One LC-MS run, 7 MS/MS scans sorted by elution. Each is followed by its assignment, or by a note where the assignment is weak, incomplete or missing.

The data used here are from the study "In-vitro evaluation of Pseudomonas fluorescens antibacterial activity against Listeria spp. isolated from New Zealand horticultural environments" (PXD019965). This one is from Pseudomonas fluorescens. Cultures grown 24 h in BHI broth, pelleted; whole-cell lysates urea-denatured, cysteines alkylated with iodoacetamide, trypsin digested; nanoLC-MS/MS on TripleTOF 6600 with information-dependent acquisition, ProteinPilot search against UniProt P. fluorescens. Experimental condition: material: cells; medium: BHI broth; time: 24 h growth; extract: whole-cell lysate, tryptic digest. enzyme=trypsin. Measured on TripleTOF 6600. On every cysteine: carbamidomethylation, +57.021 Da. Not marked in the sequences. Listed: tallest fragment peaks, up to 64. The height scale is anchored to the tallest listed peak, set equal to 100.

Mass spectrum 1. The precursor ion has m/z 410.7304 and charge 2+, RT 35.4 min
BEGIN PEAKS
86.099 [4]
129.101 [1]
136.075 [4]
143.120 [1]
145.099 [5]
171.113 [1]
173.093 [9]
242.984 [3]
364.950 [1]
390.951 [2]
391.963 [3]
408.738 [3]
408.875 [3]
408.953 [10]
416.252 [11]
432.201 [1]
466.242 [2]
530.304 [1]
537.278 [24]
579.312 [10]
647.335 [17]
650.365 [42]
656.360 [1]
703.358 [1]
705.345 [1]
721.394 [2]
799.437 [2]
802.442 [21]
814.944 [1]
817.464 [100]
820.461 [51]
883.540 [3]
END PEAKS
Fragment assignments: none
Putative peptide: unidentified
Measured neutral mass: 819.446 Da

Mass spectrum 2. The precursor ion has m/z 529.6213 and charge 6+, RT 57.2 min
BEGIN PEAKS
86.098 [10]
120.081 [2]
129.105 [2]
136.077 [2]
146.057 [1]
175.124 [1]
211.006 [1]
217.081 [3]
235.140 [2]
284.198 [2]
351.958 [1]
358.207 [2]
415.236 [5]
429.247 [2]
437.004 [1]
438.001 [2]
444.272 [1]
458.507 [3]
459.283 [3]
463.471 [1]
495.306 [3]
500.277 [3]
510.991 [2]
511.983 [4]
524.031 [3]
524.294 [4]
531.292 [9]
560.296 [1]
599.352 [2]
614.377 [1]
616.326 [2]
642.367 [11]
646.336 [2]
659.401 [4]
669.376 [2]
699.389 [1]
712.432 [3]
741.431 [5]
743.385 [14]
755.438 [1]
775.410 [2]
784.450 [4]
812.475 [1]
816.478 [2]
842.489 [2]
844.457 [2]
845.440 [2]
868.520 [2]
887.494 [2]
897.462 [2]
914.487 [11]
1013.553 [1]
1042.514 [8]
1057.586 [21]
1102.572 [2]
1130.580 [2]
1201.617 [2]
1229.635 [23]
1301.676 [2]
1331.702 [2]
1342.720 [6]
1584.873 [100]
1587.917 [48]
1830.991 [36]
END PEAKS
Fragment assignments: none
Putative peptide: unknown
Measured neutral mass: 3171.684 Da

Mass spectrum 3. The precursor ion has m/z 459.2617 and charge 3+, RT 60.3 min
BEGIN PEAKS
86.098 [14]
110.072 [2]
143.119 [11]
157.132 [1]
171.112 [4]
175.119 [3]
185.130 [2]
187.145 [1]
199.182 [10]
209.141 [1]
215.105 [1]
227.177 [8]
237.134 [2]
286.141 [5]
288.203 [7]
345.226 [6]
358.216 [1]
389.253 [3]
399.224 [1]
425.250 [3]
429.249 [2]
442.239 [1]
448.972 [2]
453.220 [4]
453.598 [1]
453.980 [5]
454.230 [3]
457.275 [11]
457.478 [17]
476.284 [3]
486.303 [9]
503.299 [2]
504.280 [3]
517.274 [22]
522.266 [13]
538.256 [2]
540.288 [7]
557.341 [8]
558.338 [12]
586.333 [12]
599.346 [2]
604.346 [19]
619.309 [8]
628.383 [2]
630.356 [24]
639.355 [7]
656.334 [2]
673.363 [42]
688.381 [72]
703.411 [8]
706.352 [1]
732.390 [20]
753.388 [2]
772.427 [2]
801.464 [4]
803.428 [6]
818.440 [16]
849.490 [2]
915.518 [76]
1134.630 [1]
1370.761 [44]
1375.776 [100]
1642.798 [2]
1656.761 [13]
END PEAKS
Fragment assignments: none
Putative peptide: unidentified
Measured neutral mass: 1374.763 Da

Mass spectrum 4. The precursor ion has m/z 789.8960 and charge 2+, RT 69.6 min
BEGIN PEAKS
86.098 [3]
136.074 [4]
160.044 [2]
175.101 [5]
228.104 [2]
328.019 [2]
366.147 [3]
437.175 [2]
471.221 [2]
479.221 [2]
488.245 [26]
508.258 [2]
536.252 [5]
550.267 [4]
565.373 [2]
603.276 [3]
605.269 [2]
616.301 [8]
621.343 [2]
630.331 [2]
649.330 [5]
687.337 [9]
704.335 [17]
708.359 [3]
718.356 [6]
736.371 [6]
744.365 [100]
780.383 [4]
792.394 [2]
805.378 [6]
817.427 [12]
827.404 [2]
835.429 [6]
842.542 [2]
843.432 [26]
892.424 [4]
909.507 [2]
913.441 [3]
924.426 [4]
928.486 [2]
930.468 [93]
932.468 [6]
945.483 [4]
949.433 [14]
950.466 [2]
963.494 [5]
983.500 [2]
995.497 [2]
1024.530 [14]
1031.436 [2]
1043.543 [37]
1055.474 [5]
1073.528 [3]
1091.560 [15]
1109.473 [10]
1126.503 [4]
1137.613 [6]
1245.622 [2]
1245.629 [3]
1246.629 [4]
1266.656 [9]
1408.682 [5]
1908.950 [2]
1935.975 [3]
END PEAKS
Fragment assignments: none
Putative peptide: no confident match
Measured neutral mass: 1577.777 Da

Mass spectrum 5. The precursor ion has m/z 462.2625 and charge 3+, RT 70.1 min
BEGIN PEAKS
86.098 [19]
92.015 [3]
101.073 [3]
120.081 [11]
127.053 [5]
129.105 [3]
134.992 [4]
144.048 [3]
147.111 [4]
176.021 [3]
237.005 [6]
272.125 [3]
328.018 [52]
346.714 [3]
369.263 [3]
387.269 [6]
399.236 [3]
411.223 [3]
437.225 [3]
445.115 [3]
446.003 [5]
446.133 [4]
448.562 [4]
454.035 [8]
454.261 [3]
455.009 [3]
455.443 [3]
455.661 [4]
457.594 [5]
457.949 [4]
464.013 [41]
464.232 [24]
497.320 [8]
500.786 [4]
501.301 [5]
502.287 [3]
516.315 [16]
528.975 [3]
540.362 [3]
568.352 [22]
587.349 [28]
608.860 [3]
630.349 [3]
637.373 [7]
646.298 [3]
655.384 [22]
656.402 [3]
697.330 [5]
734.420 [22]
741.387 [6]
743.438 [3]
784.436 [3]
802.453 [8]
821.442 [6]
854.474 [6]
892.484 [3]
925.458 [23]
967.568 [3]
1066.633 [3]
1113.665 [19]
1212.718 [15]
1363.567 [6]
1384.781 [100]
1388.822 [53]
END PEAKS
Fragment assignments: none
Putative peptide: no reliable match
Measured neutral mass: 1383.766 Da

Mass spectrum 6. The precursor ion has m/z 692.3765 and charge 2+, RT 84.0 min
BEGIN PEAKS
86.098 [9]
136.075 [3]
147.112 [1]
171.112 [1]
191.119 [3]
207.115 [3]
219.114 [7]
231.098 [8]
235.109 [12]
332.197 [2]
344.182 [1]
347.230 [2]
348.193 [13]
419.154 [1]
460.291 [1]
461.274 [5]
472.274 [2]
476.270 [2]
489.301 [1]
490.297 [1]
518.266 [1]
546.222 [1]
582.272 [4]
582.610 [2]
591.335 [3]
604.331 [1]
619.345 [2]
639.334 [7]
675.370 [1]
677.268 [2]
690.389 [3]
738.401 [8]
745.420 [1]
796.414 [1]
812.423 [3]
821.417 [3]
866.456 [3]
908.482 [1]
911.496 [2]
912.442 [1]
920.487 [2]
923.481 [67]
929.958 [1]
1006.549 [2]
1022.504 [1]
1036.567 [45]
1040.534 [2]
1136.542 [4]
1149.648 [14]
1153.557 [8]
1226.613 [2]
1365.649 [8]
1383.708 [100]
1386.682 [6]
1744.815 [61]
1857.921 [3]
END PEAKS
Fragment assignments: none
Putative peptide: unassigned
Measured neutral mass: 1382.738 Da
Seems to contain ions of: QGDYVMAFKLPD (2+, m/z 692.33): 231.10 [y2] | 344.18 [y3] | 472.27 [y4] | 619.35 [y5] | 821.42 [y7] | 920.49 [y8]

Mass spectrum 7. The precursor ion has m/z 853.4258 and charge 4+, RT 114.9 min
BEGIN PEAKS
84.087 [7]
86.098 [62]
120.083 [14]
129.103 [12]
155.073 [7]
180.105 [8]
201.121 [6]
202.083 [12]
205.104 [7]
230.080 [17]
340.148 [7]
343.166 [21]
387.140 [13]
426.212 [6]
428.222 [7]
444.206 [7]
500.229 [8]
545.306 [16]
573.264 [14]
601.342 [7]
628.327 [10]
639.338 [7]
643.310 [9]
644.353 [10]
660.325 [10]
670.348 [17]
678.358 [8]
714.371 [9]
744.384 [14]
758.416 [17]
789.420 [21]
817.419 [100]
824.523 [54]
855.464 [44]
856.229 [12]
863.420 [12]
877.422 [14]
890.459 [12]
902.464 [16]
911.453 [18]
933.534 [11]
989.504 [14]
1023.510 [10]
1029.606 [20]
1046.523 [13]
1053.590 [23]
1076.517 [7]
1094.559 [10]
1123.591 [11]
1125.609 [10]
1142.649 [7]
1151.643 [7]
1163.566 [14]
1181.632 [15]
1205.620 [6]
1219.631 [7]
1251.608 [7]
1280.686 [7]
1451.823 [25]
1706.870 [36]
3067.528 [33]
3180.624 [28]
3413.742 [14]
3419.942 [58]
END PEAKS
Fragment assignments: none
Putative peptide: unknown
Measured neutral mass: 3409.674 Da